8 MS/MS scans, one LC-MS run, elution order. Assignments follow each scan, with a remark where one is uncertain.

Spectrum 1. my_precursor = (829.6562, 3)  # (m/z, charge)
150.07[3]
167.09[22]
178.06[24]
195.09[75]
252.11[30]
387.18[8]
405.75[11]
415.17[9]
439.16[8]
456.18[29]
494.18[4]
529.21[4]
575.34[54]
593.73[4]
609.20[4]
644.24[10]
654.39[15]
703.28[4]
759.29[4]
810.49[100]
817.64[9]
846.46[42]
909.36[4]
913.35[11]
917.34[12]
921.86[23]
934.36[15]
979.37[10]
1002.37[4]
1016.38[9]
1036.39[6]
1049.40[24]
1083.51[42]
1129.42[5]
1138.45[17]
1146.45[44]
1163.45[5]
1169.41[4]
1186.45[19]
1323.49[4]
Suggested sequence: GHGYNN[Deamidated]GGGYANHHDSNNYHGEN with an M+1 precursor
P(correct): 90%
Explained intensity: 51%
Ion assignments: {"a2+": 167.09, "b2+": 195.09, "b3+": 252.11, "a4+": 387.18, "b4+": 415.17, "y4-NH3+": 439.16, "y4+": 456.18, "b5+": 529.21, "y10++": 593.73, "b6+": 644.24, "y17-NH3++": 913.35, "y8-NH3+": 917.34, "y17++": 921.86, "y8+": 934.36, "y18++": 979.37, "y19++": 1036.39, "b11+": 1049.40, "y21++": 1146.45, "b12+": 1163.45, "y10-NH3+": 1169.41, "y10+": 1186.45, "y11+": 1323.49}

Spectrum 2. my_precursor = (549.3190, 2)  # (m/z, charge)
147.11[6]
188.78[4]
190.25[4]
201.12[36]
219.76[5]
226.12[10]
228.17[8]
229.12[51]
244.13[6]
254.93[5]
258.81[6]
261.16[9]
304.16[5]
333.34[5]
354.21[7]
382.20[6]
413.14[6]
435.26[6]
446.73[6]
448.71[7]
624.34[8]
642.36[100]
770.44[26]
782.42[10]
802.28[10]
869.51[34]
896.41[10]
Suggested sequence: VEVKPQGVNK
P(correct): 99%
Explained intensity: 77% | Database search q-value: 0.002
Ion assignments: {"y1+": 147.11, "a2+": 201.12, "int. PQ": 226.12, "int. VK": 228.17, "b2+": 229.12, "y2-NH3+": 244.13, "y2+": 261.16, "int. KPQ": 354.21, "int. PQGV": 382.20, "y8++": 435.26, "y6+": 642.36, "y7+": 770.44, "y8+": 869.51}

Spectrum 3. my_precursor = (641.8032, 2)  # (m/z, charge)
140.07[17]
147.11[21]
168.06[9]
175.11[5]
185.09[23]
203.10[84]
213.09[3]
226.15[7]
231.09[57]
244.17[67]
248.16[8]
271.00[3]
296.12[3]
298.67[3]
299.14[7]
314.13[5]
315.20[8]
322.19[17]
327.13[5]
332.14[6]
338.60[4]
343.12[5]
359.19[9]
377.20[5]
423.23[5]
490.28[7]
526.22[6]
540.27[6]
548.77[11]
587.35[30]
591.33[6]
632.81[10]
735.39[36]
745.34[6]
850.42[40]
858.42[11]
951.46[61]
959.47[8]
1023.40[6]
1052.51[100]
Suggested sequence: TETTDGSTIETK
P(correct): 99%
Explained intensity: 61% | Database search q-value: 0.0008
Ion assignments: {"y1+": 147.11, "a2+": 203.10, "b2-H2O+": 213.09, "b2+": 231.09, "y2+": 248.16, "b3-H2O+": 314.13, "b3+": 332.14, "y3-H2O+": 359.19, "y3+": 377.20, "y4+": 490.28, "y5+": 591.33, "y7+": 735.39, "y8+": 850.42, "y9+": 951.46, "y10+": 1052.51}

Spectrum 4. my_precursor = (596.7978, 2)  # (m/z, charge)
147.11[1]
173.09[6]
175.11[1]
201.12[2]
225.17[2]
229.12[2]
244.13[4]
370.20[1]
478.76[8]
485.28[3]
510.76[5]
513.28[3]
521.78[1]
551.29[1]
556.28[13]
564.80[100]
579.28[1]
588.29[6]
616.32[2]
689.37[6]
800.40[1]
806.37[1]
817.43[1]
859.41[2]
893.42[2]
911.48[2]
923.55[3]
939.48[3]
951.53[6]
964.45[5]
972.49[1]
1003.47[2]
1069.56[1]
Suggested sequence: RINEM[Oxidation]FGRPG
P(correct): 55%
Lower-ranked matches: anything else (45%)
Ion assignments: {"y2+": 173.09, "a4+": 485.28, "b8++": 510.76, "b4+": 513.28, "parent-CH4SO++": 564.80, "parent-NH3++": 588.29, "y6-CH4SO+": 616.32, "b7-CH4SO+": 800.40, "y8-CH4SO+": 859.41, "y9-CH4SO+": 972.49, "b8-NH3+": 1003.47}

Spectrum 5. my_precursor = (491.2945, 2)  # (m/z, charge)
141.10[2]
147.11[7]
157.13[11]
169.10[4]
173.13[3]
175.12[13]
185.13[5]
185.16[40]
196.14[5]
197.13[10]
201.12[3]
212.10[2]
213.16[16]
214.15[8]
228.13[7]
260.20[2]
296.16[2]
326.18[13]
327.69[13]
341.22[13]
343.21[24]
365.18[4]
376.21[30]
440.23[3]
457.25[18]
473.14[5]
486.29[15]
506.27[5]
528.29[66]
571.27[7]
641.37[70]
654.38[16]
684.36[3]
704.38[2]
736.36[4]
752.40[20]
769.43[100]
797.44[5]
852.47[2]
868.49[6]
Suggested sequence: LVQIANPAR
P(correct): 99%
Explained intensity: 74% | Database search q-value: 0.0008
Ion assignments: {"int. PA-CO": 141.10, "int. IA-CO": 157.13, "int. PA": 169.10, "y1+": 175.12, "int. IA": 185.13, "a2+": 185.16, "int. NP": 212.10, "b2+": 213.16, "int. VQ": 228.13, "y3-NH3+": 326.18, "b3+": 341.22, "y3+": 343.21, "y4-NH3+": 440.23, "y4+": 457.25, "y5+": 528.29, "y6+": 641.37, "y7-NH3+": 752.40, "y7+": 769.43, "y8+": 868.49}

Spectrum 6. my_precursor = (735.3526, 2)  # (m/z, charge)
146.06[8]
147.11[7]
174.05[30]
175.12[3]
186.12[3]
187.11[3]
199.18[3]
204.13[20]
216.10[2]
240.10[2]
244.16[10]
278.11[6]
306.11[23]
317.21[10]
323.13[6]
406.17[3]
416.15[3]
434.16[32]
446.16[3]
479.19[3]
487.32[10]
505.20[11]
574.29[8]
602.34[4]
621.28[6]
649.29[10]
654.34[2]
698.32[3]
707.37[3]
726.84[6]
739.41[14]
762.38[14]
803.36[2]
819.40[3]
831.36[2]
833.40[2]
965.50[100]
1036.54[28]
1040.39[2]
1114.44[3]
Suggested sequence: SW[Dioxidation]QAPEHDGLLGK
P(correct): 90%
Explained intensity: 73% | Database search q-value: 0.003
Ion assignments: {"y1+": 147.11, "y2-H2O+": 186.12, "y2-NH3+": 187.11, "y2+": 204.13, "a2+": 278.11, "b2+": 306.11, "y3+": 317.21, "a3+": 406.17, "b3-H2O+": 416.15, "b3+": 434.16, "y5+": 487.32, "b4+": 505.20, "y11-NH3++": 574.29, "y6+": 602.34, "int. PEHDGL": 649.29, "parent-NH3++": 726.84, "y7+": 739.41, "y9+": 965.50, "y10+": 1036.54, "b9+": 1040.39}

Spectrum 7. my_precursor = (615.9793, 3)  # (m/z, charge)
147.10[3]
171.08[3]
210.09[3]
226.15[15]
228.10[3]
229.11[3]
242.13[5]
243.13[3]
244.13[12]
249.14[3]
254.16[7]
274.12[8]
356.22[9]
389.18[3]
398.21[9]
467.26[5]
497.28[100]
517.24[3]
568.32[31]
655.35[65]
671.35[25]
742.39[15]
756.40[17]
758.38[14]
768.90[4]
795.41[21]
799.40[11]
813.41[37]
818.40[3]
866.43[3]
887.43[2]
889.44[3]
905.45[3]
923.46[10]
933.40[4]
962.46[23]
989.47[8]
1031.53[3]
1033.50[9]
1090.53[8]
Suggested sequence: GSFPKPSGFGAGTSAPRPQ
P(correct): 99%
Explained intensity: 80% | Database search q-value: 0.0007
Ion assignments: {"int. PK": 226.15, "y2+": 244.13, "y4++": 249.14, "int. PR": 254.16, "b3-H2O+": 274.12, "b4+": 389.18, "y8-H2O++": 398.21, "int. PKPSG": 467.26, "y4+": 497.28, "int. PSGFGA": 517.24, "y5+": 568.32, "y6+": 655.35, "y7+": 756.40, "b8+": 758.38, "y16-H2O++": 768.90, "y8-H2O+": 795.41, "y8+": 813.41, "y9-H2O+": 866.43, "b9-H2O+": 887.43, "b9+": 905.45, "y10-H2O+": 923.46, "b10+": 962.46, "b11+": 1033.50, "b12+": 1090.53}

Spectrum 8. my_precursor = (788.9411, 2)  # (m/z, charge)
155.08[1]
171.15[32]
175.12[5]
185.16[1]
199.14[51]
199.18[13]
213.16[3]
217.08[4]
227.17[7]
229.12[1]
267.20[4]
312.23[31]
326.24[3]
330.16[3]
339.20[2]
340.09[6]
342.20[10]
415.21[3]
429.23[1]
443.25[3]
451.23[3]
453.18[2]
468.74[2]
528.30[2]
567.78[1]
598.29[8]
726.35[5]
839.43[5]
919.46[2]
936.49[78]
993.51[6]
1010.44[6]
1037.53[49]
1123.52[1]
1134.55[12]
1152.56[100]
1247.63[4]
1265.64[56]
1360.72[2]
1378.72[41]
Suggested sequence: VVLIDTPLQFFER
P(correct): 99%
Explained intensity: 92% | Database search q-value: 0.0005
Ion assignments: {"a2+": 171.15, "y1+": 175.12, "int. VL-CO": 185.16, "b2+": 199.14, "int. VL": 213.16, "int. DT": 217.08, "int. LI": 227.17, "int. ID": 229.12, "b3+": 312.23, "int. VLI": 326.24, "int. IDT": 330.16, "int. PLQ": 339.20, "int. LID": 342.20, "int. LIDT": 443.25, "y3+": 451.23, "y7++": 468.74, "y9-H2O++": 567.78, "y4+": 598.29, "y5+": 726.35, "y6+": 839.43, "y7-NH3+": 919.46, "y7+": 936.49, "y8+": 1037.53, "y9-H2O+": 1134.55, "y9+": 1152.56, "y10-H2O+": 1247.63, "y10+": 1265.64, "y11-H2O+": 1360.72, "y11+": 1378.72}

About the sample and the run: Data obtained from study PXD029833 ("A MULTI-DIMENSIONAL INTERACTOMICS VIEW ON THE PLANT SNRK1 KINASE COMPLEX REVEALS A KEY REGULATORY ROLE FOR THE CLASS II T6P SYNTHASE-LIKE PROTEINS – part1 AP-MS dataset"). Sample: Arabidopsis thaliana. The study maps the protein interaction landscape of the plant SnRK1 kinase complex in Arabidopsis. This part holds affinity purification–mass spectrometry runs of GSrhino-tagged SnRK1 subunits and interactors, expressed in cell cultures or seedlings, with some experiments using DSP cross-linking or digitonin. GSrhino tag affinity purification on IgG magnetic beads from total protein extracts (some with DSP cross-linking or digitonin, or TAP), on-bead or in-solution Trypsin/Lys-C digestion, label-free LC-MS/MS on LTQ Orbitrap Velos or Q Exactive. The protease used was trypsin.